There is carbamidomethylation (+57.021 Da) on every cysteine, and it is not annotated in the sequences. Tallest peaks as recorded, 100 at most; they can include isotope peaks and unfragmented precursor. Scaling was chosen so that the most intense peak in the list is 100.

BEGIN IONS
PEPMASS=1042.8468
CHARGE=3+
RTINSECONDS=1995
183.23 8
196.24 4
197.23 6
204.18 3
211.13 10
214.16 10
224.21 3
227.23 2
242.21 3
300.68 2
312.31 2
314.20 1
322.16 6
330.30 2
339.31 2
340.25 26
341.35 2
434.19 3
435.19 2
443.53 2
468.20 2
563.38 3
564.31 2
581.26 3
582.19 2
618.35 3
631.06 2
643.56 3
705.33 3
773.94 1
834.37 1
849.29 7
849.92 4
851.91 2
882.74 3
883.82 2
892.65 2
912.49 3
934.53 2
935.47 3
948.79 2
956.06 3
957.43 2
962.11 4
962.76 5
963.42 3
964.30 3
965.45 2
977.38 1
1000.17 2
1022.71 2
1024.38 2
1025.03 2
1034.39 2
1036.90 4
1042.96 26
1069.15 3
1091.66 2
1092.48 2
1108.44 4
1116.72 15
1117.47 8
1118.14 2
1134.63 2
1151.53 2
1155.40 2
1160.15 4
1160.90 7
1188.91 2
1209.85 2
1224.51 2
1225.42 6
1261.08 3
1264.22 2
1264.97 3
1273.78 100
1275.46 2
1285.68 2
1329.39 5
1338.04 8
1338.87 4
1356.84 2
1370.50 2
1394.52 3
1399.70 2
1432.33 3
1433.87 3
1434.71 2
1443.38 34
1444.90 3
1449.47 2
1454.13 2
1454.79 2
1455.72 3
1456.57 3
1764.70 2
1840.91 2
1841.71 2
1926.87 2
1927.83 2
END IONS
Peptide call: QLPLEPESPSGQVGPRPAPPQ(+0.98)EESPSSEAK (40%) or QLPLEPESPSGQ(+0.98)VGPRPAPPQEESPSSEAK (35%) or other (25%)
Too few site-determining ions to place the modification firmly.
Precursor neutral mass: 3125.519 Da
Annotation (first sequence): 1273.78 = y25++ | 1443.38 = y28++ | 1116.72 = y22++ | 214.16 = a2 | 1338.04 = y26++ | 1160.90 = y23++ | 1225.42 = y24++ | 322.16 = b3-NH3 | 1036.90 = parent-H2O+++ | 581.26 = b5 | 618.35 = y6 | 242.21 = b2 | 224.21 = b2-H2O | 563.38 = b5-H2O | 705.33 = y7 | 963.42 = y9 | 1025.03 = y20++ | 1764.70 = y17 | 1841.71 = b18 isotope | 1840.91 = b18 | 582.19 = b5 isotope

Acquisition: The study covers Homo sapiens and Human coronavirus OC43. Sample conditions: strain: HEK293; material: cells. The sample was digested using trypsin. MS/MS on Orbitrap Fusion Lumos, fragmentation by HCD. MS2 resolution: low (0.5 m/z tolerance).